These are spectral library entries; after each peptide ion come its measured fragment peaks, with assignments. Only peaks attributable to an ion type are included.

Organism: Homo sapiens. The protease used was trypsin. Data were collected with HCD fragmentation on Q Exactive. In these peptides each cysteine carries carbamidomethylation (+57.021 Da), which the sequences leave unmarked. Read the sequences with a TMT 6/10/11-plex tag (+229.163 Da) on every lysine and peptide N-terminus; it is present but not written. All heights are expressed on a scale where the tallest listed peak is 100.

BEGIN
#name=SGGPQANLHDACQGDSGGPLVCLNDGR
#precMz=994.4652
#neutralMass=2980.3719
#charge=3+
ProductMz, norm. int., annotation
110.071, 70, imm H
133.043, 10, imm C(cam)
155.082, 7, int. GP
158.092, 11, y1-NH3
175.119, 19, y1
215.114, 8, y2-NH3
226.119, 12, int. PQ
230.170, 24, whole tag
232.141, 70, y2
253.093, 34, int. HD
317.202, 11, b1
324.131, 6, int. HDA
330.142, 6, y3-NH3
366.177, 11, int. LHD
431.246, 44, b3
444.184, 7, y4-NH3
461.211, 8, y4
546.294, 10, b9^2+
574.295, 10, y5
603.808, 38, b10^2+
628.363, 13, a5
639.326, 11, b11^2+
656.358, 45, b5
699.403, 10, a6
727.397, 32, b6
734.326, 20, y6
813.444, 11, a7
833.394, 14, y7
841.439, 100, b7
926.530, 19, a8
954.523, 47, b8
1043.534, 10, y9
1091.583, 7, b9
1100.552, 8, y10
1157.573, 10, y11
1206.609, 7, b10
1244.607, 32, y12
1416.654, 14, y14
1527.691, 7, y15-NH3
END
Chance of being right: 99%

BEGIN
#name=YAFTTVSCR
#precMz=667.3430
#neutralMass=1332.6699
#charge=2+
ProductMz, norm. int., annotation
112.087, 9, imm R-NH3
133.043, 11, imm C(cam)
136.076, 11, imm Y
158.092, 19, y1-NH3
175.119, 72, y1
230.170, 100, whole tag
248.070, 15, int. SC
318.123, 19, y2-NH3
335.150, 8, y2
365.239, 25, a1
393.234, 35, b1
405.156, 22, y3-NH3
422.182, 9, y3
436.276, 8, a2
464.272, 33, b2
521.249, 7, y4
583.346, 8, a3
611.341, 30, b3
622.299, 13, y5
658.338, 8, p-H2O^2+
694.378, 14, b4-H2O
712.389, 28, b4
723.347, 14, y6
795.426, 28, b5-H2O
813.437, 40, b5
870.416, 24, y7
894.496, 8, b6-H2O
912.505, 8, b6
941.453, 38, y8
999.536, 7, b7
END
Chance of being right: 99%

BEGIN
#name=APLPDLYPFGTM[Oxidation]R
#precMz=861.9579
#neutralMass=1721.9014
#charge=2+
ProductMz, norm. int., annotation
136.076, 11, imm Y
175.119, 17, y1
230.170, 100, whole tag
258.156, 5, y2-CH4SO
273.213, 56, a1
301.208, 61, b1
302.150, 8, int. PFG
326.171, 23, int. LPD
398.261, 16, b2
403.198, 9, int. PFGT
416.225, 7, y4-CH4SO
423.225, 7, int. PLPD
483.350, 13, a3
511.345, 25, b3
660.347, 28, y6-CH4SO
699.373, 9, int. PLPDLY
723.426, 32, b5
724.346, 5, y6
823.412, 11, y7-CH4SO
829.962, 30, p-CH4SO^2+
836.510, 16, b6
936.495, 54, y8-CH4SO
971.581, 11, a7
999.574, 14, b7
1148.574, 38, y10-CH4SO
1358.712, 65, y12-CH4SO
END
Chance of being right: 99%

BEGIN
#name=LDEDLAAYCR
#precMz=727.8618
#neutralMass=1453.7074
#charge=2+
ProductMz, norm. int., annotation
112.087, 6, imm R-NH3
133.043, 13, imm C(cam)
136.076, 37, imm Y
158.092, 12, y1-NH3
175.119, 47, y1
230.170, 72, whole tag
245.077, 4, int. DE
256.166, 5, int. LAA
300.156, 5, int. DLA
315.260, 19, a1
318.123, 47, y2-NH3
324.102, 10, int. YC
335.150, 11, y2
343.255, 17, b1
360.104, 12, int. DED
458.282, 37, b2
473.188, 5, int. DEDL
481.187, 24, y3-NH3
498.214, 10, y3
552.224, 5, y4-NH3
559.330, 7, a3
569.251, 10, y4
587.325, 12, b3
623.261, 4, y5-NH3
640.288, 13, y5
702.352, 100, b4
718.857, 5, p-H2O^2+
753.372, 95, y6
787.442, 6, a5
815.437, 52, b5
851.374, 4, y7-NH3
858.480, 8, a6
868.399, 17, y7
886.474, 62, b6
929.517, 5, a7
957.511, 43, b7
997.442, 45, y8
1112.468, 25, y9
1120.573, 7, b8
END
Chance of being right: 99%

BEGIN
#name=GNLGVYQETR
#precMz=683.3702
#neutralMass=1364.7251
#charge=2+
ProductMz, norm. int., annotation
136.076, 41, imm Y
158.092, 21, y1-NH3
175.119, 59, y1
230.170, 64, whole tag
259.140, 15, y2-NH3
276.167, 83, y2
287.192, 20, b1
292.129, 17, int. YQ
373.241, 8, a2
401.235, 32, b2
421.172, 8, int. YQE
486.325, 24, a3
514.319, 24, b3
571.341, 68, b4
642.415, 37, a5
670.410, 100, b5
674.363, 8, p-H2O^2+
674.857, 13, p-NH3^2+
696.332, 12, y5
805.479, 13, a6
833.474, 48, b6
852.422, 30, y7
933.537, 8, a7
961.532, 30, b7
965.506, 15, y8
1062.582, 7, a8
1079.550, 8, y9
1090.575, 21, b8
END
Chance of being right: 99%

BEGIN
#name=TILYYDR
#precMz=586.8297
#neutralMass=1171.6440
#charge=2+
ProductMz, norm. int., annotation
112.087, 7, imm R-NH3
136.076, 44, imm Y
158.093, 18, y1-NH3
175.119, 100, y1
230.170, 34, whole tag
273.120, 12, y2-NH3
303.224, 9, a1
331.218, 20, b1
416.308, 6, a2
436.183, 8, y3-NH3
444.303, 29, b2
529.392, 5, a3
557.387, 40, b3
692.457, 5, a4
720.451, 24, b4
729.357, 11, y5
842.441, 10, y6
883.514, 4, b5
998.540, 11, b6
END
Chance of being right: 99%